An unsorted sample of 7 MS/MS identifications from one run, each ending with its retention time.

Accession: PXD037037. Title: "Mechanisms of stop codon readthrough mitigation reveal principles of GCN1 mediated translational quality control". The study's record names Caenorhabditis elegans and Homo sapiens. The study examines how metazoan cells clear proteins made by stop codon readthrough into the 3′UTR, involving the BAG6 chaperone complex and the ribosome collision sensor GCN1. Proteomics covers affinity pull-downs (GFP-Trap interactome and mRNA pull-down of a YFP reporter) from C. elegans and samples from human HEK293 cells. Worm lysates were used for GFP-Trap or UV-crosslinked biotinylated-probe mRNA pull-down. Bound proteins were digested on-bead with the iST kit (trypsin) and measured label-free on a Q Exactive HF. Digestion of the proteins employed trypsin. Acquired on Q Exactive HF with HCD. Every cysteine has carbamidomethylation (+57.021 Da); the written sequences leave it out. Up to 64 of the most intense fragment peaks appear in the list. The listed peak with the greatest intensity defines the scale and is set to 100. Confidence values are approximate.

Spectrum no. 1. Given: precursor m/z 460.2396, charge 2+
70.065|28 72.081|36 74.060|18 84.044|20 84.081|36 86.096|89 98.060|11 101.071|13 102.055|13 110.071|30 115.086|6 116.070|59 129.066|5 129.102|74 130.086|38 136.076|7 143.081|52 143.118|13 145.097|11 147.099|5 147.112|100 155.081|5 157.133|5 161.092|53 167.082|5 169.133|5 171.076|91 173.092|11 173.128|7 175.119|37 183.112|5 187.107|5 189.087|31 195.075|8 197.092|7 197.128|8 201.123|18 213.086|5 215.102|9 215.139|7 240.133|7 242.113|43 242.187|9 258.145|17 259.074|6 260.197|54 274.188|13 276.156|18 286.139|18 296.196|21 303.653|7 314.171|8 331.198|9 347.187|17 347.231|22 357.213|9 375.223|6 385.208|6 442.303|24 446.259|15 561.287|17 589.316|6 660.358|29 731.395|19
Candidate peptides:
1) TSPASTVEK | 95%
Peak labels:
147.112 → y1
171.076 → b2-H2O
129.102 → y1-H2O
161.092 → a2
130.086 → y1-NH3
84.081 → imm K-NH3
72.081 → imm V
189.087 → b2
70.065 → imm P
84.044 → imm E-H2O
731.395 → y7
74.060 → a1
276.156 → y2
286.139 → b3
258.145 → a3
102.055 → imm E
357.213 → y3-H2O
375.223 → y3
RT: 18.6 min

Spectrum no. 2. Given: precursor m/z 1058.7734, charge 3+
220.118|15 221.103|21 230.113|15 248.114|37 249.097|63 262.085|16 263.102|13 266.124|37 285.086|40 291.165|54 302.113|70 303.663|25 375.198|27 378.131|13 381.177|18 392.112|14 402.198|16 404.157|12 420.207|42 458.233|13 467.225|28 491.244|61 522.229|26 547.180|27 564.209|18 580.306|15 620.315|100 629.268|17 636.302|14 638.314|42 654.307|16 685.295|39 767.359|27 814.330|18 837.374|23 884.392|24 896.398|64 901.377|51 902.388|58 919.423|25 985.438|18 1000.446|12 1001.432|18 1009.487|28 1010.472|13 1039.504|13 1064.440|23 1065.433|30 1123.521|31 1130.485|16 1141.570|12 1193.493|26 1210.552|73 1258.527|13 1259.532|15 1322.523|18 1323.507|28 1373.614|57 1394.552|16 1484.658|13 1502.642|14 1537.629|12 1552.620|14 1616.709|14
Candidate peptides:
1) QHPPADSSVTM[Oxidation]EDM[Oxidation]NEYSNIEEFAEGSK | 99%
Peak labels:
1210.552 → y11
896.398 → y8
249.097 → b2-NH3
491.244 → y5
902.388 → b9-NH3
1373.614 → y12
291.165 → y3
638.314 → y6
420.207 → y4
248.114 → b2-H2O
266.124 → b2
1123.521 → y10
1009.487 → y9
767.359 → y7
919.423 → b9
381.177 → internal-PPAD
1322.523 → y23 2+
629.268 → b6-NH3
1394.552 → b13-NH3
402.198 → y4-H2O
262.085 → internal-M[Oxidation]N
1502.642 → y13
392.112 → internal-M[Oxidation]ED
1616.709 → y14
1484.658 → y13-H2O
378.131 → internal-TM[Oxidation]E
RT: 69.9 min

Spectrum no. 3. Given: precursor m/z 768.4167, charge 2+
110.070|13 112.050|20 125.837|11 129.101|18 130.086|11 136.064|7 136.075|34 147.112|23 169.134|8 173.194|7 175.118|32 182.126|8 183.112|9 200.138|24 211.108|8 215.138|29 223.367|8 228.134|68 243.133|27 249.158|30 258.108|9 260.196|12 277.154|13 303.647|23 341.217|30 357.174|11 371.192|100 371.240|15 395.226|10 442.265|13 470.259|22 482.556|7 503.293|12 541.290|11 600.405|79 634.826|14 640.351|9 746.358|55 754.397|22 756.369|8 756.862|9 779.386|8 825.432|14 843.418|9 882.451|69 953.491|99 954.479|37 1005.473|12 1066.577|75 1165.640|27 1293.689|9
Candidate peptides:
1) LEQVIAGANHSGAIR | 99%
Peak labels:
371.192 → b3
953.491 → y10
1066.577 → y11
882.451 → y9
228.134 → internal-QV
175.118 → y1
341.217 → internal-QVI
215.138 → a2
1165.640 → y12
243.133 → b2
200.138 → internal-QV-CO
754.397 → y7
470.259 → b4
825.432 → y8
110.070 → imm H
442.265 → a4
503.293 → y5
357.174 → internal-EQV
258.108 → internal-EQ
640.351 → y6
1293.689 → y13
RT: 38.5 min

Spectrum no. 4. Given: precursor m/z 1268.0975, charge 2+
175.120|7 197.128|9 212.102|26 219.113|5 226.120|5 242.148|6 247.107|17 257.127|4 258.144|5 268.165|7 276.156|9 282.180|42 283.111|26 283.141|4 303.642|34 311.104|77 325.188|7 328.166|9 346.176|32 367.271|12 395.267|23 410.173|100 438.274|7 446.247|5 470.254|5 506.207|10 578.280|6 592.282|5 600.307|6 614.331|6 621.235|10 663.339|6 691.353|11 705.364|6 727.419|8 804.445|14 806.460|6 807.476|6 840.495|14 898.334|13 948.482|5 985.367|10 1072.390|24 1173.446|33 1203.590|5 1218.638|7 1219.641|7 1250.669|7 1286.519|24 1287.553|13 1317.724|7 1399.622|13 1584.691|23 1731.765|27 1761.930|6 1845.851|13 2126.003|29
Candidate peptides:
1) M[Oxidation]YVPALIFGQLLTSSNYDDDEK | 99%
Peak labels:
410.173 → b3
311.104 → b2
282.180 → internal-PAL
1173.446 → y10
346.176 → b3-CH4SO
2126.003 → y19
1731.765 → y15
283.111 → a2
1072.390 → y9
1286.519 → y11
1584.691 → y14
247.107 → b2-CH4SO
804.445 → b7
1399.622 → y12
898.334 → y7
691.353 → b6
506.207 → y4
621.235 → y5
985.367 → y8
276.156 → y2
197.128 → internal-VP
268.165 → internal-VPA
242.148 → internal-QL
258.144 → y2-H2O
RT: 130.7 min

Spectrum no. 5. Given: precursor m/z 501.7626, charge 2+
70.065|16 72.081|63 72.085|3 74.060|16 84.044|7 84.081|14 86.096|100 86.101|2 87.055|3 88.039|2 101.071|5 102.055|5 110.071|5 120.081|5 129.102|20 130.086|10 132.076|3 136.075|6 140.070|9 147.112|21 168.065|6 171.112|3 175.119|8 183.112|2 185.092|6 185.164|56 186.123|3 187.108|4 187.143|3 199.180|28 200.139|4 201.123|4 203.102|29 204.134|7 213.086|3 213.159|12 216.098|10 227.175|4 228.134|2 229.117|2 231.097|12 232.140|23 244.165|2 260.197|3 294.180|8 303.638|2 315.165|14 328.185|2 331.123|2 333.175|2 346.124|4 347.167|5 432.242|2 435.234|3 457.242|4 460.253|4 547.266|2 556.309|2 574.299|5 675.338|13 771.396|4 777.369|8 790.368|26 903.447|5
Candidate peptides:
1) LVDLDQSGR | 95%
Peak labels:
86.096 → imm L/I
72.081 → imm V
185.164 → a2
790.368 → y7
232.140 → y2
675.338 → y6
213.159 → b2
216.098 → internal-QS
175.119 → y1
84.044 → imm Q-NH3
101.071 → imm Q
771.396 → b7
201.123 → internal-DL-CO
229.117 → internal-DL
88.039 → imm D
331.123 → internal-DQS
328.185 → b3
RT: 36.3 min

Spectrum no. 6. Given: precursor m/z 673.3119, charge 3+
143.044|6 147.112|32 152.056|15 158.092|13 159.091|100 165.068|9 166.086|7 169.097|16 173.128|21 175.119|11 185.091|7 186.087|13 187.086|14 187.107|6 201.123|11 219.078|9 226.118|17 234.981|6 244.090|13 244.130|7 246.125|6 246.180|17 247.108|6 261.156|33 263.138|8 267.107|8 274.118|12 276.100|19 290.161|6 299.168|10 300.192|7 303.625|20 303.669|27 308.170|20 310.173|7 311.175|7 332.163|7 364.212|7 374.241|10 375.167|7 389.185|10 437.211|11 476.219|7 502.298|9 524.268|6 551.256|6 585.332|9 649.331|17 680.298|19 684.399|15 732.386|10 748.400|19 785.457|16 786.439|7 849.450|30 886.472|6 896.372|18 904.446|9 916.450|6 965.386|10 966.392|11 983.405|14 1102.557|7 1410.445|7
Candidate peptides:
1) GIHENETDSWTVM[Oxidation]QINK | 99%
Peak labels:
159.091 → imm W
261.156 → y2
147.112 → y1
849.450 → y7
173.128 → internal-TV-CO
308.170 → b3
748.400 → y6
276.100 → internal-M[Oxidation]Q
680.298 → b6
896.372 → b8
649.331 → y5
684.399 → y6-CH4SO
983.405 → b9
244.090 → internal-EN
274.118 → internal-SW
966.392 → b9-H2O iso1
201.123 → internal-TV
437.211 → b4
965.386 → b9-H2O
389.185 → internal-M[Oxidation]QI
374.241 → y3
502.298 → y4
585.332 → y5-CH4SO
267.107 → internal-HE
244.130 → y2-NH3
476.219 → internal-TVM[Oxidation]Q
375.167 → internal-SWT
551.256 → b5
290.161 → b3-H2O
246.125 → internal-SW-CO
RT: 50.5 min

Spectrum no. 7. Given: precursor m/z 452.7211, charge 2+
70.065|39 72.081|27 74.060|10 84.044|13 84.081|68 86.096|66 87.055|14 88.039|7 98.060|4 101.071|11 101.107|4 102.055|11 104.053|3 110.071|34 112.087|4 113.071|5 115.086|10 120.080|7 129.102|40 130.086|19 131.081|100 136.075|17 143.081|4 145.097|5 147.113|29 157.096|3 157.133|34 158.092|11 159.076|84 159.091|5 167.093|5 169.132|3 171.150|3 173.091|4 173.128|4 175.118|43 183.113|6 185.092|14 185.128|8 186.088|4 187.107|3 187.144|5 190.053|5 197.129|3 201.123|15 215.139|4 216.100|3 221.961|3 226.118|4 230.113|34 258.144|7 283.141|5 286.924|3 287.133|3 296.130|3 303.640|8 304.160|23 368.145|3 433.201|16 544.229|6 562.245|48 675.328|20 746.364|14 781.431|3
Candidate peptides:
1) SAAIEEER | 99%
Peak labels:
131.081 → a2
159.076 → b2
86.096 → imm L/I
562.245 → y4
175.118 → y1
230.113 → b3
157.133 → internal-AI-CO
304.160 → y2
675.328 → y5
433.201 → y3
746.364 → y6
84.044 → imm E-H2O
158.092 → y1-NH3
102.055 → imm E
115.086 → internal-AA-CO
185.128 → internal-AI
544.229 → y4-H2O
112.087 → imm R-NH3
143.081 → internal-AA
287.133 → y2-NH3
RT: 13.9 min